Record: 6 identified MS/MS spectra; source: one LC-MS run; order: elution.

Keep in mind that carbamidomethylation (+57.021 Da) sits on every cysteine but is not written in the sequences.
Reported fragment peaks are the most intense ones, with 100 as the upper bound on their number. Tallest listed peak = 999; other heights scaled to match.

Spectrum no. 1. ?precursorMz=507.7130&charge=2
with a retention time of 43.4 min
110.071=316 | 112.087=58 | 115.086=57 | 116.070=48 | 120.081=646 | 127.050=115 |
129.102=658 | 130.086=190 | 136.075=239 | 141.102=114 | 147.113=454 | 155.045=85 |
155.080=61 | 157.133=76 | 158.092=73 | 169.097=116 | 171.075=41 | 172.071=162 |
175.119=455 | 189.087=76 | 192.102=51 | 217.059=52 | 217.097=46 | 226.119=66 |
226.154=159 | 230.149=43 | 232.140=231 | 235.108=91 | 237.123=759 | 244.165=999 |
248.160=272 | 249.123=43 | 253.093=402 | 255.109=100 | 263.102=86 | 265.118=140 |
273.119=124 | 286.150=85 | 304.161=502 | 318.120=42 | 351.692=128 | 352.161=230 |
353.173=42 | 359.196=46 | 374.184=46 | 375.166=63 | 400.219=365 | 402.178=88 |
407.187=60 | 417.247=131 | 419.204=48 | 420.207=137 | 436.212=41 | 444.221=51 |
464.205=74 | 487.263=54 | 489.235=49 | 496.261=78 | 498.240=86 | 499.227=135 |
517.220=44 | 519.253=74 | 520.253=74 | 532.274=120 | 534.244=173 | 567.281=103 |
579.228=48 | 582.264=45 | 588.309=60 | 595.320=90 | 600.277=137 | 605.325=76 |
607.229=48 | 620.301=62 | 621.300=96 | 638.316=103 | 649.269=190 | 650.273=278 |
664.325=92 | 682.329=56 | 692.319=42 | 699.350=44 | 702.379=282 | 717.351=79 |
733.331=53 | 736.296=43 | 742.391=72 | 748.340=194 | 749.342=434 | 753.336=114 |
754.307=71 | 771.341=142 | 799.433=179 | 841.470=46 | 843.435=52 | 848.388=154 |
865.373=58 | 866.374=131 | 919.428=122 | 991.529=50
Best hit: M(ox)NDAFGDTK - highly likely
Source protein: Transcription intermediary factor 1-beta (Trim28, Q62318); Order taken from the database: M1-N2, G6-D7
Annotation:
* 129.10 = y1-H2O
* 120.08 = imm(F)
* 147.11 = y1
* 248.16 = y2
* 130.09 = y1-NH3
* 420.21 = y4
* 753.34 = y7
* 567.28 = y5
* 638.32 = y6
* 620.30 = y6-H2O
* 230.15 = y2-H2O

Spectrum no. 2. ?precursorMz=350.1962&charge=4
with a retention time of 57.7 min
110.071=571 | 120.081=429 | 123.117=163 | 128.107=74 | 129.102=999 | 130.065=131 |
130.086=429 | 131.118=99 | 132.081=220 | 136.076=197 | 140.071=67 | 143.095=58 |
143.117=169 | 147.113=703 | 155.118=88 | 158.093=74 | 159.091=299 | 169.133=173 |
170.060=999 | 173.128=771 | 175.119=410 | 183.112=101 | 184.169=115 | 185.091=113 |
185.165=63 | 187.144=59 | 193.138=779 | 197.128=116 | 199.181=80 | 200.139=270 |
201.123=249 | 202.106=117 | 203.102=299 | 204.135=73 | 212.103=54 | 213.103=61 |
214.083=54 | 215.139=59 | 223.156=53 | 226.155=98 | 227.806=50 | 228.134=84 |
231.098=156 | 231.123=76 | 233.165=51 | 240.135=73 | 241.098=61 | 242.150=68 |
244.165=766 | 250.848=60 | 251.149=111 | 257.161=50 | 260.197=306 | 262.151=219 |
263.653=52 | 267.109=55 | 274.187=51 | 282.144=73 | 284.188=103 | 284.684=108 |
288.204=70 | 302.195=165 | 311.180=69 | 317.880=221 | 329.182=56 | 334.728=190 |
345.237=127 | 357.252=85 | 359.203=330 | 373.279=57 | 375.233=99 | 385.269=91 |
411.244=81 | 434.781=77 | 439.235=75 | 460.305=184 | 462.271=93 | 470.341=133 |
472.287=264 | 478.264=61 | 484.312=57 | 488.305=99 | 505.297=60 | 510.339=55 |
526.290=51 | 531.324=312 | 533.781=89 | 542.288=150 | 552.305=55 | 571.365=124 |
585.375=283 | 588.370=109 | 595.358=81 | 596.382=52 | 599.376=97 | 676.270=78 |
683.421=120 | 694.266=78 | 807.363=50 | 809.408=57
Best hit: ITVEDSDKHLLK - highly likely
Source protein: Mitochondrial disaggregase (Clpb, Q60649); Order taken from the database: I1-T2, V3-E4, D5-K8
Annotation:
* 129.10 = y1-H2O
* 147.11 = y1
* 110.07 = imm(H)
* 130.09 = y1-NH3
* 260.20 = y2
* 197.13 = b2-H2O
* 533.78 = y9-H2O²⁺
* 478.26 = y8²⁺
* 187.14 = y3²⁺
* 215.14 = b2
* 373.28 = y3
* 510.34 = y4

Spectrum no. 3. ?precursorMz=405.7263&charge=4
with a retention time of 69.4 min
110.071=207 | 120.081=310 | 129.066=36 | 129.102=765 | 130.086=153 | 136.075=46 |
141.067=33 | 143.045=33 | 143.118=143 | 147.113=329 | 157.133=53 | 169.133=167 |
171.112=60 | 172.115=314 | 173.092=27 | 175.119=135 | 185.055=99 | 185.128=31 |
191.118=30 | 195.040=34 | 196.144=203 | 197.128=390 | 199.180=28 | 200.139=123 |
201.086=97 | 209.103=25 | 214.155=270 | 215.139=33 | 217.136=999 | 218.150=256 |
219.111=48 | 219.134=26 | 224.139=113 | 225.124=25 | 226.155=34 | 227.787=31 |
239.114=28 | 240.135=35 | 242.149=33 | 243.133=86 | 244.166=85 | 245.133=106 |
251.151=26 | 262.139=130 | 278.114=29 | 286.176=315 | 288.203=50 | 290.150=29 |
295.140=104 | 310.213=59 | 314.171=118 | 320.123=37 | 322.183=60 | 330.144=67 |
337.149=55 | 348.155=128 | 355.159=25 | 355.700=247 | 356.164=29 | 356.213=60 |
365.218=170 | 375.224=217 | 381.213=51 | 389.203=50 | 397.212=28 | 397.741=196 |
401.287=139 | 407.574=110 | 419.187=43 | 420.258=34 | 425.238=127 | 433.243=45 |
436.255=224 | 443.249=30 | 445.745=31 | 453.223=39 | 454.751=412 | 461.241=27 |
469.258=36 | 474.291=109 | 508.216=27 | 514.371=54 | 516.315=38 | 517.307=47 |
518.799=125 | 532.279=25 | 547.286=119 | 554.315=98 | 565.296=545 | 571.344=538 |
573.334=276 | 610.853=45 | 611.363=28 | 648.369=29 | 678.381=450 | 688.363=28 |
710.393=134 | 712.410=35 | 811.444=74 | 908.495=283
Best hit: DNGLLAKPTHGDIIR - almost certain
Source protein: Ornithine aminotransferase, mitochondrial (Oat, P29758); Order taken from the database: D1-L4
Annotation:
* 454.75 = y8²⁺
* 908.50 = y8
* 573.33 = y5
* 355.70 = y6²⁺
* 110.07 = imm(H)
* 401.29 = y3
* 175.12 = y1
* 710.39 = y6
* 518.80 = y9²⁺
* 407.57 = y11³⁺
* 554.32 = y10²⁺
* 811.44 = y7
* 288.20 = y2
* 610.85 = y11²⁺
* 516.32 = y4
* 445.75 = y8-H2O²⁺

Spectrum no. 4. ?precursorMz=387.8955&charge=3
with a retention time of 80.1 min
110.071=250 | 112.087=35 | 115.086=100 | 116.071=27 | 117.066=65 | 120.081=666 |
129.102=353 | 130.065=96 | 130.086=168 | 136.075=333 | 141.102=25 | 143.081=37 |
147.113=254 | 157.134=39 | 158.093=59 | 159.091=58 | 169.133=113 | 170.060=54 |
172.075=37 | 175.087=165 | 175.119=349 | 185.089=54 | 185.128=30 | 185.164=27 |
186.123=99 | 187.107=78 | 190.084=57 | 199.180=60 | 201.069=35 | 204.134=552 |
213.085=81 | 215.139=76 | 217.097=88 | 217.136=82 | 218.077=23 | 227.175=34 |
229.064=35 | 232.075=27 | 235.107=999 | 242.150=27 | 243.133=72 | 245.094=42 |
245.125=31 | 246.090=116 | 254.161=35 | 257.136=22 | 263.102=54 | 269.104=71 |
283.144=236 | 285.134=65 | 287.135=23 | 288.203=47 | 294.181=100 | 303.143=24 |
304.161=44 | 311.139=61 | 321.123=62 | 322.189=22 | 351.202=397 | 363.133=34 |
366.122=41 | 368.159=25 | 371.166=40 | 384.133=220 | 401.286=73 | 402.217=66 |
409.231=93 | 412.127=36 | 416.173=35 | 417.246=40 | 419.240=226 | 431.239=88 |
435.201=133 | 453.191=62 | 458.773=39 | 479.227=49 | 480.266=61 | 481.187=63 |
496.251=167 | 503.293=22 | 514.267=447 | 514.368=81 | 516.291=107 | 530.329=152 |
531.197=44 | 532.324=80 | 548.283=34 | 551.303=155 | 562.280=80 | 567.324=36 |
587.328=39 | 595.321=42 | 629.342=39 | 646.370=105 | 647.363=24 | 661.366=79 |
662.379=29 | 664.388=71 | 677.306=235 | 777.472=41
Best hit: AALELLAAPHR - highly likely
Source protein: F-box/LRR-repeat protein 8 (Fbxl8, Q8CIG9); Order taken from the database: L3-E4, P9-H10
Annotation:
* 175.12 = y1
* 110.07 = imm(H)
* 551.30 = y5
* 115.09 = a2
* 409.23 = y3
* 664.39 = y6
* 480.27 = y4
* 158.09 = y1-NH3
* 777.47 = y7
* 143.08 = b2
* 112.09 = imm(R-NH3)
* 647.36 = y6-NH3

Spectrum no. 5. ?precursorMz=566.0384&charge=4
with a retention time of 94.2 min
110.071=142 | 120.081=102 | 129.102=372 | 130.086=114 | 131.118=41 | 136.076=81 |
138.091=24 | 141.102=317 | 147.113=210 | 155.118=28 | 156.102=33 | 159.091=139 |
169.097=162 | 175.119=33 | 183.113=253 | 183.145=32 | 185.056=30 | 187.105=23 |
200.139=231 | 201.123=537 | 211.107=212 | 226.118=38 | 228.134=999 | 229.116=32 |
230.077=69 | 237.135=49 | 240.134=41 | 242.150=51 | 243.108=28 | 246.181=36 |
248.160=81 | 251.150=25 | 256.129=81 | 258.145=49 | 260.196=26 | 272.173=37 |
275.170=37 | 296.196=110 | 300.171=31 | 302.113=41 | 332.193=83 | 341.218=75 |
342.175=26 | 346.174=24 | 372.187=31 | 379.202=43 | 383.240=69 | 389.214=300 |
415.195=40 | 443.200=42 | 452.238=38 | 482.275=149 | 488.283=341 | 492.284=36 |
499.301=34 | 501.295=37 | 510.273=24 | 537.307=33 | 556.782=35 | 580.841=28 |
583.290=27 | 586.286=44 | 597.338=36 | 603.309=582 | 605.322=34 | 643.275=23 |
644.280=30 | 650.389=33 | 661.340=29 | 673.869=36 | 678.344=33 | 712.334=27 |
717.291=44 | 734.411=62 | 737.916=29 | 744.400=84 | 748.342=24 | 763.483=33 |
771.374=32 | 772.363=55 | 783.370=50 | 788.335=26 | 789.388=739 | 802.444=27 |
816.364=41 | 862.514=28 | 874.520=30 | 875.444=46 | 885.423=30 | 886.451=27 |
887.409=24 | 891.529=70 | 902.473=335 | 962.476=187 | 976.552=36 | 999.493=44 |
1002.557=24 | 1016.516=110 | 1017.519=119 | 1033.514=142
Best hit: DLDNAEEKADALNKELLMTK - almost certain
Source protein: Rab GTPase-activating protein 1 (Rabgap1, A2AWA9); Order taken from the database: D1-L2, D3-N4, A5-E6, A9-D10, A11-L12, E15-L16
Annotation:
* 201.12 = a2
* 129.10 = y1-H2O
* 902.47 = y16²⁺
* 211.11 = b2-H2O
* 147.11 = y1
* 130.09 = y1-NH3
* 248.16 = y2
* 734.41 = y6
* 379.20 = y3
* 673.87 = y12²⁺
* 976.55 = y8
* 492.28 = y4
* 678.34 = y18³⁺
* 229.12 = b2
* 885.42 = b16²⁺
* 737.92 = y13²⁺
* 580.84 = y10²⁺
* 862.51 = y7
* 802.44 = y14²⁺
Probable co-eluting peptide: LNIWDVGGQK/2 at m/z 565.30, with b2 228.13, y2 275.17, y3 332.19, b3 341.22, y4 389.21, y5 488.28, y6 603.31, y7 789.39, y9 1016.52

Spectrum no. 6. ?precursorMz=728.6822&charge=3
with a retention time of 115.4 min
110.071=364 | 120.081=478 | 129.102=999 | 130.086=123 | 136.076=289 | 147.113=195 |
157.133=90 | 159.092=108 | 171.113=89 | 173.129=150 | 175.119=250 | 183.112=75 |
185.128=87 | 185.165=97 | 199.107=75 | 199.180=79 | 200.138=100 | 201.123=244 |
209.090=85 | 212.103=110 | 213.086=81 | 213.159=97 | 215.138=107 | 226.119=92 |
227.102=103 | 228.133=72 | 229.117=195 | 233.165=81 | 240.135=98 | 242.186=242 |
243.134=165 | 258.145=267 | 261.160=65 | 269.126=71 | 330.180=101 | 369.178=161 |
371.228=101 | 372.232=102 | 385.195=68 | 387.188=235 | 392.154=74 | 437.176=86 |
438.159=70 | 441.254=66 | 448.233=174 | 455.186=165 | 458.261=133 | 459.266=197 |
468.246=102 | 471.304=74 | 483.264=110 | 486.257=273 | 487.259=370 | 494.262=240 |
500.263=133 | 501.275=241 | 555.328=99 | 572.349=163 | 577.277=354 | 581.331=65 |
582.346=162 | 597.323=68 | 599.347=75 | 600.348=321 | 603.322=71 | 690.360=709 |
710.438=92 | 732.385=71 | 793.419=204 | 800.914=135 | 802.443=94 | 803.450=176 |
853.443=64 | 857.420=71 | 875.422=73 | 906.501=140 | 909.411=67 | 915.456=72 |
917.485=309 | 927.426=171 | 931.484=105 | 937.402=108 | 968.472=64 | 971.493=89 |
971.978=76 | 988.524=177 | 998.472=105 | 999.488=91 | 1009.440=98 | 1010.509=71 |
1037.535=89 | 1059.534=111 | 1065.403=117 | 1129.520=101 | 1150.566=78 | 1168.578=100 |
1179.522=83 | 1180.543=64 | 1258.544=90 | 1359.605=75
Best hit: EGGPNPENNSSLANILELCR - highly likely
Source protein: Translational activator of cytochrome c oxidase 1 (Taco1, Q8K0Z7); Order taken from the database: E1-G2, G3-N5, P6-L12, L18-C19
Annotation:
* 690.36 = y5
* 577.28 = y4
* 917.49 = y7
* 486.26 = y8-NH3²⁺
* 175.12 = y1
* 988.52 = y8
* 803.45 = y6
* 448.23 = y3
* 455.19 = b5
* 212.10 = int(GGP)
* 999.49 = y18²⁺
* 971.49 = y8-NH3
* 437.18 = b5-H2O
* 269.13 = int(GPN)
* 438.16 = b5-NH3

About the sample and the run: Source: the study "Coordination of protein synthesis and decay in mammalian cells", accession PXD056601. The biological source of the sample is Mus musculus. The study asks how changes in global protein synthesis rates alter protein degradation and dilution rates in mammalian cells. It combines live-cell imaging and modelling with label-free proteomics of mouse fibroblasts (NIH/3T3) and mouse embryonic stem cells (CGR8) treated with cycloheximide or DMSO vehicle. Cleavage enzyme: trypsin. Instrument: Orbitrap Exploris 480, HCD.